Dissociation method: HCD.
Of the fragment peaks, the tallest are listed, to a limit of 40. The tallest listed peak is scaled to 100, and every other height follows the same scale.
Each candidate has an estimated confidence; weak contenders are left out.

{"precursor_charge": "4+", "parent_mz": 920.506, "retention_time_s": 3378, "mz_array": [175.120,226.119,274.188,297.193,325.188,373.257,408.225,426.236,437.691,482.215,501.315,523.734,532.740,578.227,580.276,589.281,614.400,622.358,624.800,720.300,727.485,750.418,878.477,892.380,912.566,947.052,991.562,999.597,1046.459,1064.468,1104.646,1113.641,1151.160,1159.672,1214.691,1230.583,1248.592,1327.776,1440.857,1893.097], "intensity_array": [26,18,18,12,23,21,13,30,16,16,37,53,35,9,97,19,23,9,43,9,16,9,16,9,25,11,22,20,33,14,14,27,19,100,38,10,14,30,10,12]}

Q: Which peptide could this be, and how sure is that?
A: ASNM(+15.99)SAAATAATLALPAGVTPVQQILTNSGQLLQVVR (prob. 0.99)

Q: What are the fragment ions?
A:
mz,ion
175.12,y1
274.19,y2
373.26,y3
501.32,y4
614.40,y5
727.49,y6
912.57,y8
999.60,y9
1113.64,y10
1214.69,y11
1327.78,y12
1440.86,y13
1893.10,y17
947.05,y17^2+
1159.67,y22^2+
578.23,b6
720.30,b8
892.38,b10
1064.47,b12
1248.59,b14
1151.16,y22-NH3^2+
1046.46,b12-H2O
1230.58,b14-H2O
226.12,int(PAG)
325.19,int(PVQ)
426.24,int(TPVQ)

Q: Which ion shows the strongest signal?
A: The signal at m/z 1159.672 is annotated y22^2+: the last 22 residues (PAGVTPVQQILTNSGQLLQVVR), charge 2+.

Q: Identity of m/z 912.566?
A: mz=912.566; ion=y8; description=the last 8 residues (GQLLQVVR), charge 1+

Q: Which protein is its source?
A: Transcription initiation factor IIA subunit 1 (GTF2A1, P52655), residues 131 to 167.